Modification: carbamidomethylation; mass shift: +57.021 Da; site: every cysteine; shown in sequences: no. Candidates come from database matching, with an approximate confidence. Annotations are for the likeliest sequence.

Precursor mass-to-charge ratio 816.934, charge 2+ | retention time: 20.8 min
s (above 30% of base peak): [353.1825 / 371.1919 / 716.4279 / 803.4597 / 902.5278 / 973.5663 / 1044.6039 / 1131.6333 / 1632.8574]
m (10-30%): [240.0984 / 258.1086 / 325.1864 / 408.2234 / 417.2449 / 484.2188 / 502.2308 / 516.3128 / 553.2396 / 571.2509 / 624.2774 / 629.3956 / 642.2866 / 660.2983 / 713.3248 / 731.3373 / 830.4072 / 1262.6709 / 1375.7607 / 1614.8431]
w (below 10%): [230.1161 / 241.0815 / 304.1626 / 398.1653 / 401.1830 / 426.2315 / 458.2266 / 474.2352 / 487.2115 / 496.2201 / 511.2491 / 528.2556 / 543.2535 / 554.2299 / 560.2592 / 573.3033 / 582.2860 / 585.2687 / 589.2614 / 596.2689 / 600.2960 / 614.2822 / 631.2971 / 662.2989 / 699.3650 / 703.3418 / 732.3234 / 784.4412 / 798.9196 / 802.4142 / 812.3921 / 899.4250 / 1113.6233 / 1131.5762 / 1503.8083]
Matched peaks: 304.16 is y_2, 417.24 is y_3, 516.31 is y_4, 629.40 is y_5, 716.43 is y_6, 803.46 is y_7, 902.53 is y_8, 973.57 is y_9, 1044.60 is y_10, 1131.63 is y_11, 1262.67 is y_12, 1375.76 is y_13, 1503.81 is y_14, 258.11 is b_2, 371.19 is b_3, 502.23 is b_4, 589.26 is b_5, 660.30 is b_6, 731.34 is b_7, 830.41 is b_8, 1113.62 is y_11-H2O, 240.10 is b_2-H2O, 241.08 is b_2-NH3, 353.18 is b_3-H2O, 484.22 is b_4-H2O, 571.25 is b_5-H2O, 642.29 is b_6-H2O, 713.32 is b_7-H2O, 812.39 is b_8-H2O, 899.43 is b_9-H2O, 230.12 is a_2, 474.24 is a_4, 703.34 is a_7, 802.41 is a_8, 1632.86 is prec
Interpretation: EQLMSAAVSSIVIER (prob. 99%)
Elemental formula: C69H121N19O24S
Monoisotopic mass: 1631.8553 Da
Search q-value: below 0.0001
Organism: Akkermansia muciniphila
Observed mass: 1631.853 Da
Order taken from the database: E14-R15

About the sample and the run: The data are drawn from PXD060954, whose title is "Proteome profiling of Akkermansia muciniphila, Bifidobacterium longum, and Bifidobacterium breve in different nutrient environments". The sample was taken from Akkermansia muciniphila ATCC BAA-835. Sample details: strain: ATCC BAA-835; treatment: monoculture; medium: BHI base medium; material: cell pellet; time: 24 h. The digest was prepared with trypsin. Data acquired on timsTOF Pro.